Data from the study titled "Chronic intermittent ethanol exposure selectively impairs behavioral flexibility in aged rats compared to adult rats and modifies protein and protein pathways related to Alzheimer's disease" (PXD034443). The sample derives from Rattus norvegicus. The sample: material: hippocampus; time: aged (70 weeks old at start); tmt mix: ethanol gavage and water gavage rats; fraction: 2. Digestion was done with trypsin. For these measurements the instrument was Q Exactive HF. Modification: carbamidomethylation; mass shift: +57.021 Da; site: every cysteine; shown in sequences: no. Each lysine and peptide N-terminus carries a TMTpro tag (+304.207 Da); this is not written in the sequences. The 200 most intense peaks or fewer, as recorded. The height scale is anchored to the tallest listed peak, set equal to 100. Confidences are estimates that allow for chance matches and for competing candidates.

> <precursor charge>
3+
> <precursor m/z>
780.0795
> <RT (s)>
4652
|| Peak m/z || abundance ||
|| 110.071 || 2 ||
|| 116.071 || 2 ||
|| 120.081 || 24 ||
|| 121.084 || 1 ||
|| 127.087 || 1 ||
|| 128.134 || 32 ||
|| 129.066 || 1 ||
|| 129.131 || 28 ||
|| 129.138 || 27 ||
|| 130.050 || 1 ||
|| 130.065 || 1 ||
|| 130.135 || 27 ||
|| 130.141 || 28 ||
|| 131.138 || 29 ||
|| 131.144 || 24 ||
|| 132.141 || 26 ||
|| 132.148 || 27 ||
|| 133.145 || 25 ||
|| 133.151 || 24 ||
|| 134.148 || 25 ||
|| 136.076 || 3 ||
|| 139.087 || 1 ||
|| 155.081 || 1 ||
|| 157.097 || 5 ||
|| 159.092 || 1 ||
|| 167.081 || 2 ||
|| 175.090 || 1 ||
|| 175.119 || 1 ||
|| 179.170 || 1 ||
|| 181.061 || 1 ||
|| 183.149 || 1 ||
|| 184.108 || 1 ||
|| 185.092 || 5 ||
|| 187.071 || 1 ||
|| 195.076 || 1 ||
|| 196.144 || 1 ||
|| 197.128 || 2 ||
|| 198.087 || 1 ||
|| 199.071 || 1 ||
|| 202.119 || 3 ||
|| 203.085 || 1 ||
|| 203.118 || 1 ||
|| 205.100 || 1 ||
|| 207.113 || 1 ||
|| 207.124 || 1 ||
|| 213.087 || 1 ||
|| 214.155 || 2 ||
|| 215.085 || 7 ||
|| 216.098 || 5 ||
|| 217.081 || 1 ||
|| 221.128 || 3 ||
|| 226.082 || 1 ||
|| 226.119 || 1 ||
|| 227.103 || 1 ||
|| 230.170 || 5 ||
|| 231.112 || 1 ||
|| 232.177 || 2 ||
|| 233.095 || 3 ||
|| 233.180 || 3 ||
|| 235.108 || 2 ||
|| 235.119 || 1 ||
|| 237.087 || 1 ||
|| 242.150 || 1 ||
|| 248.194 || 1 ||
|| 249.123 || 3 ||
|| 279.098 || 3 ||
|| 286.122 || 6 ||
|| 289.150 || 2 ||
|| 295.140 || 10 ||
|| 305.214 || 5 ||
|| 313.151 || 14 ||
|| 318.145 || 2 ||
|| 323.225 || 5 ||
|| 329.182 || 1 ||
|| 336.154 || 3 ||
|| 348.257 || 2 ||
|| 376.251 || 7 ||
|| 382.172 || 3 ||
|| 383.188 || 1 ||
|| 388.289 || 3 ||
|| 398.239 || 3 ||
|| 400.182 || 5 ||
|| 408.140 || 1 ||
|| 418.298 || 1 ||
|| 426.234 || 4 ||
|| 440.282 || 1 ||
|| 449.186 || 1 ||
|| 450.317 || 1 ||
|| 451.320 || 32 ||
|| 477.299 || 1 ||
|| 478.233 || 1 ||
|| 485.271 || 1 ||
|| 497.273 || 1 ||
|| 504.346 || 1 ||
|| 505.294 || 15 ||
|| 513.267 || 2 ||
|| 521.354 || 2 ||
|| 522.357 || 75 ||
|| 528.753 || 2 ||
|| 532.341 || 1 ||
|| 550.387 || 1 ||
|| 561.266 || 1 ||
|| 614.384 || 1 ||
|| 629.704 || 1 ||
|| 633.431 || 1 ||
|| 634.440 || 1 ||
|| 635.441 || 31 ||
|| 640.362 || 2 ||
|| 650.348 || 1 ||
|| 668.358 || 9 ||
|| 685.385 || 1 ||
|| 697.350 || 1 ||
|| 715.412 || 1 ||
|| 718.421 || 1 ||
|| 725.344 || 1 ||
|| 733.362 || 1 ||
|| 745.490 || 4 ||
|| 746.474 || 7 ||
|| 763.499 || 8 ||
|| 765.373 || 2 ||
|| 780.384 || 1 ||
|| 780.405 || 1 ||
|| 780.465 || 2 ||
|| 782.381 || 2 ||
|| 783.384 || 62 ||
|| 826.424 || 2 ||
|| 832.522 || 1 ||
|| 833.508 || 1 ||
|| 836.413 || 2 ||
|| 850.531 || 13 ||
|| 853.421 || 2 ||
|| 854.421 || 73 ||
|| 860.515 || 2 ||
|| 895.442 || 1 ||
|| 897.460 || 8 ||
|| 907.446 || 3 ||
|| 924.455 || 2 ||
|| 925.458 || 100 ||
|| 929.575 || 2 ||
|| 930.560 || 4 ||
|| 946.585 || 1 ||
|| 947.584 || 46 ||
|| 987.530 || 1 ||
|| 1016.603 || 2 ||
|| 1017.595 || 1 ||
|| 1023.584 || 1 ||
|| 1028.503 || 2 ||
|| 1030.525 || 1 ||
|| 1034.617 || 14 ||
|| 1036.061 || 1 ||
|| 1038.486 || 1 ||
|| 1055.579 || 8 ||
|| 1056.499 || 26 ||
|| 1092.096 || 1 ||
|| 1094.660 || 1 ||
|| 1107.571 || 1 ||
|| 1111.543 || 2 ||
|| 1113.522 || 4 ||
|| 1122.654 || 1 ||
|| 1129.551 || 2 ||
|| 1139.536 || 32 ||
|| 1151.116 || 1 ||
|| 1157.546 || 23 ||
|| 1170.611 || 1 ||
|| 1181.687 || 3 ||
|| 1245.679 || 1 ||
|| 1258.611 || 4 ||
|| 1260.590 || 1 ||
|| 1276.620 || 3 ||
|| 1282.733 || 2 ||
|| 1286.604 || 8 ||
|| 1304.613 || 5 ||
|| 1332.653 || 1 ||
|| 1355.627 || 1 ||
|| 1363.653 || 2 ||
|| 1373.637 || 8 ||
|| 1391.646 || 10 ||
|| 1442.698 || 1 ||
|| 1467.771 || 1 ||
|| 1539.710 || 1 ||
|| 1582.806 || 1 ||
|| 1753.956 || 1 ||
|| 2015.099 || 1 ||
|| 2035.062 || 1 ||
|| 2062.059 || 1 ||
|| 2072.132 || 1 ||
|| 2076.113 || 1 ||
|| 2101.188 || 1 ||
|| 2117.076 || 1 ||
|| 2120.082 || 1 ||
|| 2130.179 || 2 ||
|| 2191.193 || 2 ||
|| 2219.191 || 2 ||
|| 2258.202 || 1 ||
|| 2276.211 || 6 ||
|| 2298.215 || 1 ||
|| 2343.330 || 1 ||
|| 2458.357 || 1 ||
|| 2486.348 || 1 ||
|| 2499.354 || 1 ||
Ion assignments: y1 +K 451.320, y2 +A 522.357, y3 +I 635.441, y4 +Q 763.499, y5 +S 850.531, y6 +P 947.584, y7 +S 1034.617, y8 +F 1181.687, y9 +T 1282.733, b1 +A 376.251, b2 +E 505.294, b3 +Y 668.358, b4 +D 783.384, b5 +A 854.421, b6 +A 925.458, b7 +M 1056.499, b8 +T 1157.546, b9 +F 1304.613, b10 +S 1391.646, y2-H2O 504.346, y4-H2O 745.490, y4-NH3 746.474, y5-H2O 832.522, y5-NH3 833.508, y6-H2O 929.575, y6-NH3 930.560, y7-H2O 1016.603, y11-NH3 1467.771, b3-H2O 650.348, b4-H2O 765.373, b5-H2O 836.413, b6-H2O 907.446, b7-H2O 1038.486, b8-H2O 1139.536, b9-H2O 1286.604, b10-H2O 1373.637, a1 348.257, a2 477.299, a3 640.362, a5 826.424, a6 897.460, a7 1028.503, a8 1129.551, a9 1276.620, a10 1363.653, internal SP-CO 157.097, internal SP-H2O 167.081, internal AM-CO 175.090, internal SP 185.092, internal DA 187.071, internal SQ-H2O 198.087, internal AM 203.085, internal MT-CO 205.100, internal FS-CO 207.113, internal QI-CO 214.155, internal MT-H2O 215.085, internal SQ 216.098, internal TF-CO 221.128, internal TF-H2O 231.112, internal MT 233.095, internal FS 235.108, internal QI 242.150, internal TF 249.123, internal YD 279.098, internal PSQ-H2O 295.140, internal PSQ 313.151, internal TFS-H2O 318.145, internal SQI 329.182, internal TFS 336.154, internal SPSQ 400.182, internal EYD 408.140, internal PSQI 426.234, internal PSQIA 497.273, imm(F) 120.081, imm(Y) 136.076, intact tag 305.214, reporter 128.134, reporter 129.131, reporter 129.138, reporter 130.135, reporter 130.141, reporter 131.138, reporter 131.144, reporter 132.141, reporter 132.148, reporter 133.145, reporter 133.151, reporter 134.148, imm(F) 13C 121.084
Leading candidate: AEYDAAMTFSPSQIAK, high, 99%
Modified residues: only the fixed ones; Calculated mass: 2337.2172 Da; Intensity explained: 88%; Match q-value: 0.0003; Protein match: Arylsulfatase A (Arsa, F7FF93); Position in protein: 464-479; Neutral mass: 2337.217 Da; Order not shown by the fragments: none